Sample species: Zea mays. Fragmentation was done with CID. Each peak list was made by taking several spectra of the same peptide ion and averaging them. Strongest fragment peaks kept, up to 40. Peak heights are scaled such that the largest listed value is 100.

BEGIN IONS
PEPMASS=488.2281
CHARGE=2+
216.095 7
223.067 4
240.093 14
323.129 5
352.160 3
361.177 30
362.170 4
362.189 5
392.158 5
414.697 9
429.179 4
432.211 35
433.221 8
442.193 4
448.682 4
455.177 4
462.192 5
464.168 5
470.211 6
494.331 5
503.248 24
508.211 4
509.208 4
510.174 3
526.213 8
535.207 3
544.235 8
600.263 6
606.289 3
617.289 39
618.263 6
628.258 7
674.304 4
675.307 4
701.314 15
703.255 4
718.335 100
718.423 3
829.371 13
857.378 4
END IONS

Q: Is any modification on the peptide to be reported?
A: No, nothing to report.

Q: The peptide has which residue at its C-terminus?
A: That is arginine (R).

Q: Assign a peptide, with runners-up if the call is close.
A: {"EQTNAAGER": "99%"}

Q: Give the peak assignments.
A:
718.335: y7
617.289: y6
432.211: y4
361.177: y3
503.248: y5
701.314: y7-NH3
240.093: b2-H2O
829.371: y8-NH3
414.697: y8-H2O 2+
433.221: y4 isotope
526.213: b5-H2O
216.095: int. TN
600.263: y6-NH3
455.177: b4-H2O